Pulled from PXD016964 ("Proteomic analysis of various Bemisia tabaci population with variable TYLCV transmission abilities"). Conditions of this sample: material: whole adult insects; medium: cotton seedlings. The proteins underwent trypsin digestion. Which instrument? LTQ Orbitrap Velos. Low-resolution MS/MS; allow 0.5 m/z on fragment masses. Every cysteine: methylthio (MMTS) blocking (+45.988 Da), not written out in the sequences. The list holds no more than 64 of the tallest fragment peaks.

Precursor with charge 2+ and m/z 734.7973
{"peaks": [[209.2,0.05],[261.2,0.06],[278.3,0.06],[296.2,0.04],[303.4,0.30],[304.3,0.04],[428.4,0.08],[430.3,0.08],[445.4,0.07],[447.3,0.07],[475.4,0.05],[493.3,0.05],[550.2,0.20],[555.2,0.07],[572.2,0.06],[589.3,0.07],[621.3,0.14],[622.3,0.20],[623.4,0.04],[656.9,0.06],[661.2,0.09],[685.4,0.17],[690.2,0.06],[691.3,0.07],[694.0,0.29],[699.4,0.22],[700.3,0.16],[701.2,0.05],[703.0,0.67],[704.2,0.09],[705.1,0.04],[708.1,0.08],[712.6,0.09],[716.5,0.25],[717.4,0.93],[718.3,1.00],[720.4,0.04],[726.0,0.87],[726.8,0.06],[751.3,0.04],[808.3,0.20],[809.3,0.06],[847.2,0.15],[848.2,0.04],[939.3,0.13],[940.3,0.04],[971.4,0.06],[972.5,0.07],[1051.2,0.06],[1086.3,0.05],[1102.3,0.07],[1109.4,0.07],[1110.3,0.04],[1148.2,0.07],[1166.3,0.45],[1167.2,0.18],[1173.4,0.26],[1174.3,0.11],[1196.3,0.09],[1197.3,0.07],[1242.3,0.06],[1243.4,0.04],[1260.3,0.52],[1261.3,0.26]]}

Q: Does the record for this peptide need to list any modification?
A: Yes, it has oxidation on M5.

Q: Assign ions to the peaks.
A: 303.4 (y2 +QR) | 622.3 (y5 +GFD) | 751.3 (y6 +E) | 808.3 (y7 +G) | 939.3 (y8 +M) | 1086.3 (y9 +M(+15.99)) | 1173.4 (y10 +S) | 1260.3 (y11 +S) | 699.4 (y12 2+ +H) | 209.2 (b2 +AH) | 296.2 (b3 +S) | 661.2 (b6 +SM(+15.99)M) | 718.3 (b7 +G) | 847.2 (b8 +E) | 1051.2 (b10 +GF) | 1166.3 (b11 +D) | 1242.3 (y11-H2O) | 278.3 (b3-H2O) | 1148.2 (b11-H2O) | 726.0 (parent-H2O 2+) | 623.4 (y5 M+1) | 809.3 (y7 M+1) | 848.2 (b8 M+1) | 940.3 (y8 M+1) | 1167.2 (b11 M+1) | 1174.3 (y10 M+1) | 1261.3 (y11 M+1)

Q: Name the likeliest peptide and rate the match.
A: AHSSM(+15.99)MGEGFDQR (fairly confident, 95%)

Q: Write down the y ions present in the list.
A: y2, y5, y6, y7, y8, y9, y10, y11 and y12.

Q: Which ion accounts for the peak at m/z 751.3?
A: Peak m/z 751.3 -> y6: the last 6 residues (EGFDQR), charge 1+.

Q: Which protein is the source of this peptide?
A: Phosphoglycerate kinase (BEMITA_LOCUS3246, A0A7S5HFZ0), residues 170 to 182.

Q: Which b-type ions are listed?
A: b2, b3, b6, b7, b8, b10 and b11.